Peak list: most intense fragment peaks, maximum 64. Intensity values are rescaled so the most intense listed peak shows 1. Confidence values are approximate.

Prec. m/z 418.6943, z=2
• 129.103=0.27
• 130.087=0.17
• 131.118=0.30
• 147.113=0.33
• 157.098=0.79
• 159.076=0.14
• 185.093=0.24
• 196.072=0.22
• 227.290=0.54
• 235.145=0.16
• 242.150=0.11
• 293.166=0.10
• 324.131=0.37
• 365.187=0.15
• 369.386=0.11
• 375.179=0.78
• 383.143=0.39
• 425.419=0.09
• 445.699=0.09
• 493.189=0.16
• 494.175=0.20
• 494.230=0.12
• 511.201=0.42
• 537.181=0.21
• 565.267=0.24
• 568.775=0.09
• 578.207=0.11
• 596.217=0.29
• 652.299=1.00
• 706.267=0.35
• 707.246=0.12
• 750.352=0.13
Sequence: SPSAESMK - 99%
Precursor error: -0.6 ppm | Bond coverage: 6 of 7 | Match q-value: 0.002 | Observed mass: 835.374 Da
Matched peaks: 129.103 y1-H2O, 130.087 y1-NH3, 147.113 y1, 157.098 a2, 159.076 SA internal, 185.093 b2, 365.187 y3, 375.179 y7^2, 494.230 y4, 565.267 y5, 652.299 y6

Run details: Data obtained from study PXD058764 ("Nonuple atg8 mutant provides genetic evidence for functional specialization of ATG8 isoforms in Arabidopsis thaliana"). The biological material was derived from Arabidopsis thaliana. Sample details: strain: Col-0; material: seedlings, 7-day-old; extract: streptavidin pull-down of biotinylated proteins, on-bead trypsin digest. Proteins were subjected to digestion with trypsin. Spectra were acquired by HCD fragmentation; the instrument was Orbitrap Exploris 480.